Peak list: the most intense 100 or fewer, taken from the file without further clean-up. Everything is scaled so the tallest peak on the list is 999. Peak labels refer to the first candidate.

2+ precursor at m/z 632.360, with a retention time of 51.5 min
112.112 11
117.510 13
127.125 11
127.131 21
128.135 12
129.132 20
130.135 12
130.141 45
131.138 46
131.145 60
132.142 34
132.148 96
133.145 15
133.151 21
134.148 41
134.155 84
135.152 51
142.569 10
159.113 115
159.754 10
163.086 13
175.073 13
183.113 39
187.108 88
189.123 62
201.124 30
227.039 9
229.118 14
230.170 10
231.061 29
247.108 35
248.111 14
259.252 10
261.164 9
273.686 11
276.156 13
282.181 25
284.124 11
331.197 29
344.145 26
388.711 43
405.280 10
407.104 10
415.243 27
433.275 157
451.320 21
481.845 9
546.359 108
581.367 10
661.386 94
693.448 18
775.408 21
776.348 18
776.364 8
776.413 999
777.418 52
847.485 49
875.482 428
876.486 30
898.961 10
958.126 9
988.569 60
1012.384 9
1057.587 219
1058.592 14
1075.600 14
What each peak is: 189.123 y2 +VA; 276.156 y3 +S; 433.275 b1 +(tmtpro)-Q; 546.359 b2 +I; 661.386 b3 +D; 776.413 b4 +D; 875.482 b5 +V; 988.569 b6 +L; 1075.600 b7 +S; 1057.587 b7-H2O; 405.280 a1; 847.485 a5; 159.113 int. SV-CO; 183.113 int. LS-H2O; 187.108 int. SV; 201.124 int. LS; 229.118 int. ID; 231.061 int. DD; 344.145 int. IDD; 127.125 tag reporter; 127.131 tag reporter; 128.135 tag reporter; 129.132 tag reporter; 130.135 tag reporter; 130.141 tag reporter; 131.138 tag reporter; 131.145 tag reporter; 132.142 tag reporter; 132.148 tag reporter; 133.145 tag reporter; 133.151 tag reporter; 134.148 tag reporter; 134.155 tag reporter; 135.152 tag reporter; 777.418 b4+i; 876.486 b5+i; 1058.592 b7-H2O+i
Proposed peptides: {"(tmtpro)-QIDDVLSVA": "99%"}
Mods: a TMTpro tag on the N-terminus
Share of listed intensity explained: 88%
Bonds covered: 7 of 8
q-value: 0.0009
Protein match: Aldo-keto reductase family 1 member A1 (Akr1a1, Q9JII6)
Residues: 168-176
Taxon: Mus musculus
Neutral mass: 1262.705 Da

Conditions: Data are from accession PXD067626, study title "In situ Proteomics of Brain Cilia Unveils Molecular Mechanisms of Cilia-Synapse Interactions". Sample species: Mus musculus. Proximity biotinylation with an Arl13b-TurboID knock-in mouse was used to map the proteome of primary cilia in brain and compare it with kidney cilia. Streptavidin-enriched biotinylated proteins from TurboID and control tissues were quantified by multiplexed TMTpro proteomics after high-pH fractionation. Conditions of this sample: extract: streptavidin-enriched biotinylated proteins; fraction: fraction 3. Digestion enzyme: trypsin. Fragmented by HCD.